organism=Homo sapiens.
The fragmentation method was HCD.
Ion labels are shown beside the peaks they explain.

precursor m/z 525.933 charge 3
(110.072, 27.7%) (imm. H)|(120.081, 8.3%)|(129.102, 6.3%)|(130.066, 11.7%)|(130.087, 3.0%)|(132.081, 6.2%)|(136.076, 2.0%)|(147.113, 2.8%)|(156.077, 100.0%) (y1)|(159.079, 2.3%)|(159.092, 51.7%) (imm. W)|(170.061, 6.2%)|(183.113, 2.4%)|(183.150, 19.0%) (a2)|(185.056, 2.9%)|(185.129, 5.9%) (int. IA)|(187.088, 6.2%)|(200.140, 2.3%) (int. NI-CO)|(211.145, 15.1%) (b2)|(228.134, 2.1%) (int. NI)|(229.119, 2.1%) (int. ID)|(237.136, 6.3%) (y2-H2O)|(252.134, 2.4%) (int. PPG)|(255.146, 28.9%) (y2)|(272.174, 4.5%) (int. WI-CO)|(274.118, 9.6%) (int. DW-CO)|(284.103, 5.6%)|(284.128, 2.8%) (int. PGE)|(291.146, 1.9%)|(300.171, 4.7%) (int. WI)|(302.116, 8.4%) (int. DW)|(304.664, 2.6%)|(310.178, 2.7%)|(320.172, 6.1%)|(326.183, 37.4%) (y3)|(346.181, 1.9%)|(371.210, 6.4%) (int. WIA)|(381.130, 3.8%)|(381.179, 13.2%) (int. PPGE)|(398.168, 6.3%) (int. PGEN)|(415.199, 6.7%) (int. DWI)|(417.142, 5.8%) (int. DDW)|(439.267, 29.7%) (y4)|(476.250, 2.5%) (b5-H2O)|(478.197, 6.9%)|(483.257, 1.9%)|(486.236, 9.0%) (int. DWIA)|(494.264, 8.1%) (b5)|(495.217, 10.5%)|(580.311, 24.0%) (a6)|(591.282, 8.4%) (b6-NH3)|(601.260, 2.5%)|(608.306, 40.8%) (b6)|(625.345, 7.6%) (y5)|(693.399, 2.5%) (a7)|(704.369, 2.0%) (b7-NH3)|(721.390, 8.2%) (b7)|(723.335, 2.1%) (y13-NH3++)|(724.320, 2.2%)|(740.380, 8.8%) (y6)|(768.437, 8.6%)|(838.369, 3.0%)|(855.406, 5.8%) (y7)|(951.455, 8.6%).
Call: LPPGENIDDWIAVH (99%)
Theoretical neutral mass: 1574.7729 Da | Explained intensity: 80% | Protein: MOB kinase activator 3C (MOB3C, Q70IA8) | Residues: 50-63 | Taxon: Homo sapiens | Observed mass: 1574.777 Da | Stretches of unproven order: L1-P2, P3-E5